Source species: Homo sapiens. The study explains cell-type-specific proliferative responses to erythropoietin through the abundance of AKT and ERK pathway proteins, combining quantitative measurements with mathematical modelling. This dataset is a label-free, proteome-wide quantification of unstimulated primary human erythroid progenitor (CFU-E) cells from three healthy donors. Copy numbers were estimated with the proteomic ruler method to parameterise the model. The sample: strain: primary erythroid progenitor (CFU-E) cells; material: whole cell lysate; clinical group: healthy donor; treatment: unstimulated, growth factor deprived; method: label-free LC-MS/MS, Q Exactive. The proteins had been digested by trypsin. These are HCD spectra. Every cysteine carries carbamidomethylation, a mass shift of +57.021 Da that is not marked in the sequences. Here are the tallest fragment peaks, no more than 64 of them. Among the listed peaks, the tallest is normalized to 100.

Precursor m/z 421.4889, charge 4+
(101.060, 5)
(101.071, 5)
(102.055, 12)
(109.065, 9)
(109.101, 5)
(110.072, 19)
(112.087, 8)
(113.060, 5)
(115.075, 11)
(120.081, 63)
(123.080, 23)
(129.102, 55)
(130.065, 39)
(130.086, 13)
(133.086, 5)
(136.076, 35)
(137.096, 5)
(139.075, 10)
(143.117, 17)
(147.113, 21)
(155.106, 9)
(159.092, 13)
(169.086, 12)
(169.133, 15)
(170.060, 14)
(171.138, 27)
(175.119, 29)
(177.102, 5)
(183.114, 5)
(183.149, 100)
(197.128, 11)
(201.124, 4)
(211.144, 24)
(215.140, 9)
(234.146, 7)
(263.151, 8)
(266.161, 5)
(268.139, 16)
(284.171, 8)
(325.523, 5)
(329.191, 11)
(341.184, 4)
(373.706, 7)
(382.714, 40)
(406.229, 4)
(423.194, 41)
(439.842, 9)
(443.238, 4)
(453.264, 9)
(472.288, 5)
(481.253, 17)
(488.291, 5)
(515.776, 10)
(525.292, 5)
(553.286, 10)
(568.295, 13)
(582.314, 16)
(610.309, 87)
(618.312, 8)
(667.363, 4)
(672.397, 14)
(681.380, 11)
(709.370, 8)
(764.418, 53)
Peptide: (-17.03)-QRVWGVPIPVFHHK (high)
Modifications: cyclisation to pyroglutamate on the N-terminus
Molecular formula: C82H119N23O16
Intensity explained: 46%
Bonds covered: 9 of 13
Taxon: Homo sapiens
Residues the ladder does not order: Q1-R2, V3-W4, P7-I8, F11-H12
Assignments:
(101.060, 5) [?]
(101.071, 5) [immonium Q]
(102.055, 12) [?]
(109.065, 9) [?]
(109.101, 5) [?]
(110.072, 19) [immonium H]
(112.087, 8) [immonium R-NH3]
(113.060, 5) [?]
(115.075, 11) [?]
(120.081, 63) [immonium F]
(123.080, 23) [?]
(129.102, 55) [y1-H2O]
(130.065, 39) [?]
(130.086, 13) [y1-NH3]
(133.086, 5) [?]
(136.076, 35) [?]
(137.096, 5) [?]
(139.075, 10) [?]
(143.117, 17) [?]
(147.113, 21) [y1]
(155.106, 9) [?]
(159.092, 13) [immonium W]
(169.086, 12) [?]
(169.133, 15) [?]
(170.060, 14) [?]
(171.138, 27) [?]
(175.119, 29) [?]
(177.102, 5) [?]
(183.114, 5) [?]
(183.149, 100) [?]
(197.128, 11) [?]
(201.124, 4) [?]
(211.144, 24) [?]
(215.140, 9) [?]
(234.146, 7) [?]
(263.151, 8) [?]
(266.161, 5) [y2-H2O]
(268.139, 16) [b2]
(284.171, 8) [y2]
(325.523, 5) [y8^3]
(329.191, 11) [?]
(341.184, 4) [?]
(373.706, 7) [?]
(382.714, 40) [y6^2]
(406.229, 4) [?]
(423.194, 41) [?]
(439.842, 9) [?]
(443.238, 4) [?]
(453.264, 9) [?]
(472.288, 5) [?]
(481.253, 17) [int(PVFH)]
(488.291, 5) [?]
(515.776, 10) [?]
(525.292, 5) [a4]
(553.286, 10) [b4]
(568.295, 13) [y4]
(582.314, 16) [a5]
(610.309, 87) [b5]
(618.312, 8) [int(PVFHH)]
(667.363, 4) [y5]
(672.397, 14) [?]
(681.380, 11) [a6]
(709.370, 8) [b6]
(764.418, 53) [y6]